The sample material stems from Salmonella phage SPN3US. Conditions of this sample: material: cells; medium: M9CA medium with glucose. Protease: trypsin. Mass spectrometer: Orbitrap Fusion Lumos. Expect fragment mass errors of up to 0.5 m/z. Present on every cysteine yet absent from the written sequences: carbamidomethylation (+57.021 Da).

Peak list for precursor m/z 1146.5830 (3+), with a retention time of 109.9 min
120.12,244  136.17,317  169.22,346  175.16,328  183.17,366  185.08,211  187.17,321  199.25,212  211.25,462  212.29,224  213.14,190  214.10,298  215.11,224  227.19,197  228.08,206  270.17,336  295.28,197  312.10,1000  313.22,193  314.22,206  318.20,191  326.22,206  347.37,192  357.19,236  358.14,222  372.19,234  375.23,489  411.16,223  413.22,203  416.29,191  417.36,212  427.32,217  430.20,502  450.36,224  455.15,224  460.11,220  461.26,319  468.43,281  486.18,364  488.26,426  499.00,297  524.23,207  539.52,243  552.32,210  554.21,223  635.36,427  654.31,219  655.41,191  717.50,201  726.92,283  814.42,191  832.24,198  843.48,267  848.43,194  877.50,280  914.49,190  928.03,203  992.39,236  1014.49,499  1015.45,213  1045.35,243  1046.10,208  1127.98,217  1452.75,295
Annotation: 1014.49 is y9, 375.23 is b4, 486.18 is b5-H2O, 270.17 is b3-H2O, 175.16 is y1, 461.26 is y4, 136.17 is imm(Y), 1452.75 is y13, 726.92 is y13 2+, 877.50 is y8, 843.48 is b8-H2O, 120.12 is imm(F), 357.19 is b4-H2O, 1015.45 is y9 M+1
Matches: {"TSVSEPLFPNYLFVEFDPEVIHTTTINATR": "probable, 90%"}
PTMs: none; Formula: C158H237N37O49; Bond coverage: 6 of 29; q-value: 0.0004